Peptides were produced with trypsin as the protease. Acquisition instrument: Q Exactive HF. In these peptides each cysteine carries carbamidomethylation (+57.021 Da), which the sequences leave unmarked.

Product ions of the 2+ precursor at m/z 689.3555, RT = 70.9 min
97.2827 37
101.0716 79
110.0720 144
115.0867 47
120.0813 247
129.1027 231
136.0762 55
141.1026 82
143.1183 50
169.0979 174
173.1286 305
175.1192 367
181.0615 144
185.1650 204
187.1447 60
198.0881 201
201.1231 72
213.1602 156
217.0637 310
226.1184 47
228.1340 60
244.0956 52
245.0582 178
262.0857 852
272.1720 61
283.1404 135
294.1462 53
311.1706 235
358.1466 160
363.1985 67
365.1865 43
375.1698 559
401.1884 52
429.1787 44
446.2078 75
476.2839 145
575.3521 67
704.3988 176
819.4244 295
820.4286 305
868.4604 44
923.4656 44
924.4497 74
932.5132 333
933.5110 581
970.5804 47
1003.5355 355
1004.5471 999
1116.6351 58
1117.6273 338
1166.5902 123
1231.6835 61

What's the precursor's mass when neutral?
The neutral mass is 1376.696 Da, from (m/z − 1.00728) × 2.

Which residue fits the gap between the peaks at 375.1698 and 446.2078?
A gap of 71.0380 fits alanine (A), residue mass 71.0371.

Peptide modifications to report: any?
Yes, the peptide has oxidation on M1.

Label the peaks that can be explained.
175.1192 [y1 +R] | 363.1985 [y3 +TS] | 476.2839 [y4 +L] | 575.3521 [y5 +V] | 704.3988 [y6 +E] | 819.4244 [y7 +D] | 932.5132 [y8 +L] | 1003.5355 [y9 +A] | 1116.6351 [y10 +L] | 262.0857 [b2 +M(ox)N] | 375.1698 [b3 +L] | 446.2078 [b4 +A] | 198.0881 [b2-CH4SO] | 245.0582 [b2-NH3] | 311.1706 [b3-CH4SO] | 358.1466 [b3-NH3] | 429.1787 [b4-NH3] | 820.4286 [y7 isotope]

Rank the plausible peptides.
#1 M(ox)NLALDEVLTSR, probability 0.99